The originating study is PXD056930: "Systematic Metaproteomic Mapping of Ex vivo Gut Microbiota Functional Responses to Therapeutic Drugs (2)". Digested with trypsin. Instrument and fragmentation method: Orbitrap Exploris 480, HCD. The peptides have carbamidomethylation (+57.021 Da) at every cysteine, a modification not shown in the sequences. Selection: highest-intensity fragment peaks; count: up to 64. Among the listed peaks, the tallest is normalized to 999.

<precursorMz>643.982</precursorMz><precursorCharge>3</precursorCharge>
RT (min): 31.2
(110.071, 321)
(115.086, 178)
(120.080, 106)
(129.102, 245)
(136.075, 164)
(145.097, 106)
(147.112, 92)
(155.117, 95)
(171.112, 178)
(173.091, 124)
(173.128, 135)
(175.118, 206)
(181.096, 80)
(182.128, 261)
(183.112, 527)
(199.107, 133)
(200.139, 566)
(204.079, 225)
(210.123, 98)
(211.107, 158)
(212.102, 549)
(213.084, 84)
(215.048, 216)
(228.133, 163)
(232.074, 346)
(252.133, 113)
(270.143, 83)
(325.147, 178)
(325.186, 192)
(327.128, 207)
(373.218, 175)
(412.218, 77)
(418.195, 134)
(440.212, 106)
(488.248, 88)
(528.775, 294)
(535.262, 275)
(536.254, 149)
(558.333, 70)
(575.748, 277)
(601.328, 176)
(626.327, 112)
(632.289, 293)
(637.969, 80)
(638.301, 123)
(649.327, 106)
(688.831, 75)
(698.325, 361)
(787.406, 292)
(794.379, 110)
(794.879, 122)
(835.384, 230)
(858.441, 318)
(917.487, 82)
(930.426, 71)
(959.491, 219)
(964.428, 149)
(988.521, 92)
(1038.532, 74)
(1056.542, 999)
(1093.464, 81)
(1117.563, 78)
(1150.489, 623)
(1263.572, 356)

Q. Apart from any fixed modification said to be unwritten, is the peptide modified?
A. None to report.

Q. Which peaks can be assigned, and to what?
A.
* 1150.489 = y9
* 200.139 = a2
* 212.102 = internal-PN
* 698.325 = y5
* 1263.572 = y10
* 110.071 = imm. H
* 632.289 = y10^2+
* 575.748 = y9^2+
* 535.262 = y4
* 835.384 = y6
* 327.128 = internal-DPN
* 175.118 = y1
* 325.186 = internal-PNI
* 325.147 = b3-18
* 171.112 = internal-IG
* 136.075 = imm. Y
* 228.133 = b2
* 211.107 = b2-17
* 964.428 = y7
* 418.195 = y6^2+
* 638.301 = p-17^3+
* 794.879 = y13^2+ isotope
* 794.379 = y13^2+
* 649.327 = b6-18
* 440.212 = b4
* 210.123 = b2-18
* 213.084 = internal-DP
* 1093.464 = y8
* 637.969 = p-18^3+
* 412.218 = a4
* 688.831 = y11^2+

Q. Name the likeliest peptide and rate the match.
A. QVDPNIIGEEHYSICR
Confidence: 0.90

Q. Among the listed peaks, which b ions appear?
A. b2 and b4.